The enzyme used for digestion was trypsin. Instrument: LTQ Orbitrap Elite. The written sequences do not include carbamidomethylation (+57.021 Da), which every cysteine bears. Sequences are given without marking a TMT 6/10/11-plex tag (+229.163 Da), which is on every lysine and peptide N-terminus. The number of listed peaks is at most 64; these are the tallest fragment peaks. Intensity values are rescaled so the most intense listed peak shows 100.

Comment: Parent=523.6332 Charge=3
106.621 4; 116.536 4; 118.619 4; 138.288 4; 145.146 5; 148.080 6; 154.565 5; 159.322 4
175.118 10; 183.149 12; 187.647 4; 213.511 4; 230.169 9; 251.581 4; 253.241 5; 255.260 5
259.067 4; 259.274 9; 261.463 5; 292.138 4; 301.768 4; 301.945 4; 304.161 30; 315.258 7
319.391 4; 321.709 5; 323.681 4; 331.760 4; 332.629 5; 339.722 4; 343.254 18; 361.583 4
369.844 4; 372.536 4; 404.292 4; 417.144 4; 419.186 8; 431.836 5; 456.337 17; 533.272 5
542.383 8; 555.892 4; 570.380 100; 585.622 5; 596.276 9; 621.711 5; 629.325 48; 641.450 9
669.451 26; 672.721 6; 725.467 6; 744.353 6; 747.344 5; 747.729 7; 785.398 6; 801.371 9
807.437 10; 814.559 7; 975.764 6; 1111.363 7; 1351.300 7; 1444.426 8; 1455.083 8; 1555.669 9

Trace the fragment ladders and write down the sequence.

A neutral mass of 1567.878 Da follows from the precursor at m/z 523.6332 with charge 3+.

Take water plus a proton (19.018) as the start and read the y series from the C-terminus:
y1 175.118: +156.100 = R
y2 304.161: +129.043 = E
y3 419.186: +115.025 = D
y5 629.325: +210.139 = a gap that fits L/I + P (order open)
y6 744.353: +115.028 = D
y7 801.371: +57.018 = G
Interval from the last y ion to the full peptide (MH+): 767.51 = a gap that this step does not resolve

b ladder, read from the N-terminal end, beginning with a proton (1.007):
b1 343.254: +342.247 = L/I with the terminal +229.16
b2 456.337: +113.083 = L/I
b3 570.380: +114.043 = N
b4 669.451: +99.071 = V

From b 669.451, y 801.371 and the neutral mass: 99.07 = V

Result: LLNVVGD[210.139 Da]DER, incomplete where a mass is shown. Mass does not tell L from I, so L stands for either.

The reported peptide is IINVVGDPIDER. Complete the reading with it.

210.139 = PI (calculated 210.137)
The peptide's calculated mass is 1567.877 Da.

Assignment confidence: very high, 99%
What each peak is:
ion	m/z
y1	175.118
tag ion	230.169
y2	304.161
a1	315.258
b1	343.254
y3	419.186
b2	456.337
a3	542.383
b3	570.380
y5	629.325
a4	641.450
b4	669.451
y6	744.353
y7	801.371